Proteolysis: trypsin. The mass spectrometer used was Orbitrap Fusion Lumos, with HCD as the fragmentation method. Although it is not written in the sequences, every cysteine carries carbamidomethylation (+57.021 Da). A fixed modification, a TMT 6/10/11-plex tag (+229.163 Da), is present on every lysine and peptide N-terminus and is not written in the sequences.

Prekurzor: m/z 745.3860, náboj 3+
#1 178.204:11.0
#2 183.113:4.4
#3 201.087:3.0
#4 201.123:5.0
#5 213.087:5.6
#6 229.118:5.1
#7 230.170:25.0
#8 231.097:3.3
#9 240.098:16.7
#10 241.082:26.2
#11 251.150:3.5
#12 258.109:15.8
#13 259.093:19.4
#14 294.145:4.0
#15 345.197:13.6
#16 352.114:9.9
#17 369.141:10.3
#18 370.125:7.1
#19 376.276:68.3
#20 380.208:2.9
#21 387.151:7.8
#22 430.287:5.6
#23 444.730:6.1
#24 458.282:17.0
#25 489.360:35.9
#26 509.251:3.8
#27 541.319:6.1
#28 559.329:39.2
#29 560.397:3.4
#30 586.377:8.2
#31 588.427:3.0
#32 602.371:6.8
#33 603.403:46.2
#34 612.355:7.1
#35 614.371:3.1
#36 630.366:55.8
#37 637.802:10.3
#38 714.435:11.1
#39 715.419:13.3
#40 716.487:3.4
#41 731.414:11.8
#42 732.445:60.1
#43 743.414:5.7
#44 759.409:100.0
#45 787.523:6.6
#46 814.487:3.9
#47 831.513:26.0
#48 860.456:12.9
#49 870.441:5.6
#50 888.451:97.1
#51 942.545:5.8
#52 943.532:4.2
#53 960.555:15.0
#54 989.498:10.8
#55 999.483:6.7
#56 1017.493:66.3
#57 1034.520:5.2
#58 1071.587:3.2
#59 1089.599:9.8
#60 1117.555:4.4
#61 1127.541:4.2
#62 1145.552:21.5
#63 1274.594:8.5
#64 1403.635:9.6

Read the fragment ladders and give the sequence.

Precursor neutral mass is 2233.136 Da (m/z 745.3860, charge state 3+).

The y ladder begins at 19.018 (water plus a proton) and is read from the C-terminus:
y1 376.276: +357.258 = K(+229.16)
y2 489.360: +113.084 = L/I
y3 603.403: +114.043 = N
y4 732.445: +129.042 = E
y5 831.513: +99.068 = V
y6 960.555: +129.042 = E
y7 1089.599: +129.044 = E
Between the last y ion and the whole peptide (MH+): 1144.54 = an unresolved gap

Stepping through the b ions from the N-terminus, beginning from a proton (1.007):
b1 345.197: +344.190 = D with the terminal +229.16
b2 458.282: +113.085 = L/I
b3 559.329: +101.047 = T
b4 630.366: +71.037 = A
b5 759.409: +129.043 = E
b6 888.451: +129.042 = E
b7 1017.493: +129.042 = E
b8 1145.552: +128.059 = Q
b9 1274.594: +129.042 = E
b10 1403.635: +129.041 = E

With a calculated mass of 2233.137 Da, DITAEEEQEEVENLK is the matched peptide. Caveat: nothing in these steps tells L from I.

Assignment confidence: 0.99
Peak labels:
201.087: int. AE
201.123: int. EV-CO
229.118: int. EV
230.170: cleaved tag
231.097: int. EE-CO
240.098: int. EQ-H2O
241.082: int. EE-H2O
258.109: int. EQ
259.093: int. EE
345.197: b1
369.141: int. EEQ-H2O
376.276: y1
387.151: int. EEQ
430.287: a2
458.282: b2
489.360: y2
541.319: b3-H2O
559.329: b3
586.377: y3-NH3
602.371: a4
603.403: y3
612.355: b4-H2O
630.366: b4
714.435: y4-H2O
715.419: y4-NH3
731.414: a5
732.445: y4
759.409: b5
814.487: y5-NH3
831.513: y5
860.456: a6
870.441: b6-H2O
888.451: b6
942.545: y6-H2O
943.532: y6-NH3
960.555: y6
989.498: a7
999.483: b7-H2O
1017.493: b7
1071.587: y7-H2O
1089.599: y7
1117.555: a8
1127.541: b8-H2O
1145.552: b8
1274.594: b9
1403.635: b10